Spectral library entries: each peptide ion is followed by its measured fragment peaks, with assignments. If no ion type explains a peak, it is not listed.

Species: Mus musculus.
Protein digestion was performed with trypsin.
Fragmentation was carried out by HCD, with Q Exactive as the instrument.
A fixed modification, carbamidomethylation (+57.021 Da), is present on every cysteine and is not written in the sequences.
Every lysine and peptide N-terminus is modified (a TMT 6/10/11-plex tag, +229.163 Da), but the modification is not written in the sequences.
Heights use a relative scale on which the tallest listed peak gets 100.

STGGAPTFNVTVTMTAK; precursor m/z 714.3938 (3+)
	603.329;100.0 <b5>
	120.081;76.4 <F immonium>
	376.275;47.1 <y1>
	230.170;44.0 <tag ion>
	548.360;43.9 <y3>
	447.312;37.2 <y2>
	780.447;34.2 <y5>
	801.429;34.0 <b7>
	679.400;21.0 <y4>
	575.334;20.9 <a5>
	783.418;19.6 <b7-H2O>
	532.293;18.8 <b4>
	1062.539;18.3 <b9>
	460.218;15.4 <internal-PTFN>
	262.118;15.4 <internal-FN>
	181.097;15.2 <internal-PT-H2O>
	948.497;13.0 <b8>
	173.128;12.8 <internal-VT-CO>
	201.123;12.2 <internal-VT>
	879.516;9.5 <y6>
	980.563;9.5 <y7>
	199.107;9.2 <internal-PT>
	317.202;8.0 <b1>
	171.112;7.8 <internal-PT-CO>
	186.123;6.1 <internal-NV-CO>
	214.118;5.9 <internal-NV>
	302.170;5.8 <internal-TVT>
	205.100;5.8 <internal-TM-CO>
	183.112;5.2 <internal-VT-H2O>
	284.160;5.0 <internal-TVT-H2O>
	773.434;4.8 <a7>
	920.502;4.5 <a8>
	233.095;3.9 <internal-TM>
	762.437;3.8 <y5-H2O>
	1161.608;3.3 <b10>
	475.272;3.3 <b3>
	418.248;3.2 <b2>
	104.053;2.7 <M immonium>
Certainty: 99%